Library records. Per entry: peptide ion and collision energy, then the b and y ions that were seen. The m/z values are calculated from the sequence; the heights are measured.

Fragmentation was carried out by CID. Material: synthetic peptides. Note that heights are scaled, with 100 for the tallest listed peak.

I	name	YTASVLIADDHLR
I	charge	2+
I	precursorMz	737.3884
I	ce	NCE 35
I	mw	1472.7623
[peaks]
265.12 (3) (b2)
288.20 (4) (y2)
363.68 (1) (y6²⁺)
420.22 (1) (y7²⁺)
423.19 (3) (b4)
425.26 (10) (y3)
476.76 (4) (y8²⁺)
522.26 (6) (b5)
526.30 (3) (y9²⁺)
540.29 (19) (y4)
569.81 (13) (y10²⁺)
605.33 (32) (y11²⁺)
635.34 (10) (b6)
655.32 (46) (y5)
655.86 (12) (y12²⁺)
726.35 (90) (y6)
748.42 (4) (b7)
819.46 (4) (b8)
839.44 (79) (y7)
934.49 (9) (b9)
952.52 (100) (y8)
1049.52 (3) (b10)
1051.59 (16) (y9)
1138.62 (7) (y10)
1186.57 (6) (b11)
1209.66 (10) (y11)
1299.66 (10) (b12)

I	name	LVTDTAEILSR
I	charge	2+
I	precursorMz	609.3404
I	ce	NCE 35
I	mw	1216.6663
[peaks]
213.16 (16) (b2)
262.15 (18) (y2)
314.21 (4) (b3)
375.24 (19) (y3)
429.23 (5) (b4)
488.32 (15) (y4)
503.26 (22) (y9²⁺)
530.28 (10) (b5)
552.80 (3) (y10²⁺)
601.32 (69) (b6)
617.36 (21) (y5)
688.40 (21) (y6)
730.36 (7) (b7)
789.45 (15) (y7)
843.45 (13) (b8)
904.47 (15) (y8)
956.53 (18) (b9)
1005.52 (100) (y9)
1043.56 (3) (b10)
1104.59 (2) (y10)

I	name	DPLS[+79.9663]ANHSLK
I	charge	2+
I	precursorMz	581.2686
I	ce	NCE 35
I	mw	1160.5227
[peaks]
326.17 (3) (b3)
347.23 (4) (y3)
418.69 (2) (y7²⁺)
475.23 (94) (y8²⁺)
484.29 (4) (y4)
493.17 (2) (b4)
508.22 (1) (b9²⁺)
523.76 (100) (y9²⁺)
564.21 (8) (b5)
598.33 (3) (y5)
669.37 (4) (y6)
815.31 (3) (b7)
836.37 (7) (y7)
902.34 (1) (b8)
949.45 (1) (y8)
1015.42 (2) (b9)

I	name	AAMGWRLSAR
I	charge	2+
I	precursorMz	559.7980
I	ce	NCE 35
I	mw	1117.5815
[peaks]
175.12 (36) (y1)
246.16 (11) (y2)
274.12 (9) (b3)
301.69 (4) (y5²⁺)
331.14 (5) (b4)
333.19 (29) (y3)
393.71 (4) (b7²⁺)
394.73 (9) (y6²⁺)
423.24 (14) (y7²⁺)
437.22 (5) (b8²⁺)
446.27 (79) (y4)
472.74 (9) (b9²⁺)
488.76 (48) (y8²⁺)
517.22 (12) (b5)
524.28 (21) (y9²⁺)
602.37 (7) (y5)
673.32 (38) (b6)
786.41 (29) (b7)
788.45 (2) (y6)
845.47 (12) (y7)
873.44 (23) (b8)
944.48 (100) (b9)

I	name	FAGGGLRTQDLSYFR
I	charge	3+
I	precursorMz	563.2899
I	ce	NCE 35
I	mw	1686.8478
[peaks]
219.11 (7) (b2)
485.25 (1) (y3)
502.25 (2) (b10²⁺)
572.28 (3) (y4)
593.30 (3) (y9²⁺)
649.85 (2) (y10²⁺)
678.36 (5) (y11²⁺)
685.37 (1) (y5)
706.87 (7) (y12²⁺)
735.38 (100) (y13²⁺)
770.90 (13) (y14²⁺)
800.39 (1) (y6)

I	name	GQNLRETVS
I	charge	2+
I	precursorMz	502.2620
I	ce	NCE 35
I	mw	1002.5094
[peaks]
186.09 (3) (b2)
205.12 (3) (y2)
300.13 (1) (b3)
400.21 (5) (b7²⁺)
409.72 (1) (y7²⁺)
413.21 (3) (b4)
449.74 (100) (b8²⁺)
569.32 (4) (b5)
591.31 (4) (y5)
698.36 (2) (b6)
704.39 (2) (y6)
799.41 (9) (b7)
818.44 (6) (y7)
898.47 (4) (b8)

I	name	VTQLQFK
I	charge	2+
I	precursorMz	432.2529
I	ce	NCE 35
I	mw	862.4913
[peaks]
147.11 (3) (y1)
201.12 (31) (b2)
294.18 (14) (y2)
329.18 (5) (b3)
332.19 (13) (y5²⁺)
382.72 (16) (y6²⁺)
422.24 (12) (y3)
442.27 (5) (b4)
535.32 (33) (y4)
570.32 (7) (b5)
663.38 (100) (y5)
717.39 (4) (b6)
764.43 (21) (y6)

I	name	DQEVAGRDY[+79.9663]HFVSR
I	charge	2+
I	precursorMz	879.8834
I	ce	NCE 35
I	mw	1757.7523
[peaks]
262.15 (8) (y2)
361.22 (4) (y3)
373.14 (6) (b3)
378.69 (3) (b7²⁺)
472.20 (4) (b4)
508.29 (10) (y4)
543.24 (3) (b5)
600.26 (2) (b6)
608.77 (17) (y9²⁺)
626.24 (3) (b10²⁺)
644.29 (31) (y10²⁺)
645.35 (11) (y5)
693.82 (32) (y11²⁺)
699.78 (10) (b11²⁺)
749.31 (32) (b12²⁺)
756.36 (16) (b7)
758.34 (16) (y12²⁺)
792.83 (9) (b13²⁺)
822.37 (57) (y13²⁺)
871.39 (100) (b8)
888.38 (31) (y6)
1003.40 (17) (y7)
1114.42 (8) (b9)
1216.53 (6) (y9)
1251.48 (11) (b10)
1287.56 (2) (y10)
1398.55 (7) (b11)
1497.62 (12) (b12)
1515.67 (1) (y12)
1584.65 (4) (b13)

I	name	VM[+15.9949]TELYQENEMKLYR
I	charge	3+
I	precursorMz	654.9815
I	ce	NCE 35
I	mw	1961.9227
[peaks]
247.11 (6) (b2)
338.18 (2) (y2)
348.16 (2) (b3)
451.27 (2) (y3)
477.20 (5) (b4)
541.77 (4) (y8²⁺)
579.36 (1) (y4)
590.29 (3) (b5)
605.80 (6) (y9²⁺)
687.33 (13) (y10²⁺)
710.40 (1) (y5)
743.87 (15) (y11²⁺)
808.39 (15) (y12²⁺)
858.92 (100) (y13²⁺)
881.41 (1) (b7)
932.43 (7) (y14²⁺)
953.49 (2) (y7)